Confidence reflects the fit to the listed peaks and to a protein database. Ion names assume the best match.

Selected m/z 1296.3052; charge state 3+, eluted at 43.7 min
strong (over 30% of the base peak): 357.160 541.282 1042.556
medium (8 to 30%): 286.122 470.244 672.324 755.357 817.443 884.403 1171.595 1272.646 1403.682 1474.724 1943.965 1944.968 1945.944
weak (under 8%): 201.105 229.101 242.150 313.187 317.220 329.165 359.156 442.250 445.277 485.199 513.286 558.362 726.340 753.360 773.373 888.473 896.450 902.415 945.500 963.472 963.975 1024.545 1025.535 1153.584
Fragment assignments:
mz,ion
1042.556,y11
1272.646,y13
1171.595,y12
1943.965,precursor^2
755.357,b7-NH3
1474.724,y15
817.443,y8
1403.682,y14
558.362,y5
1153.584,y12-H2O
317.220,y3
1024.545,y11-H2O
945.500,y10
485.199,int(PGAGSD)
1025.535,y11-NH3
888.473,y9
445.277,y4
242.150,int(QI)
313.187,int(GAIA)
Candidates:
1) GSEEQIKHFIPQM(+15.99)TAGKC(+57.02)IGAIAMTEPGAGSDLQGIK, probability 90%
Molecular formula: C166H272N46O55S3
Theoretical neutral mass: 3885.9063 Da
Error: -3.2 ppm
Bonds covered: 11 of 36
Measured neutral mass: 3885.894 Da
Order not fixed by the main ion series: G1-I22, G30-D32, G35-K37

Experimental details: Species sampled: Homo sapiens. Fragmentation = HCD.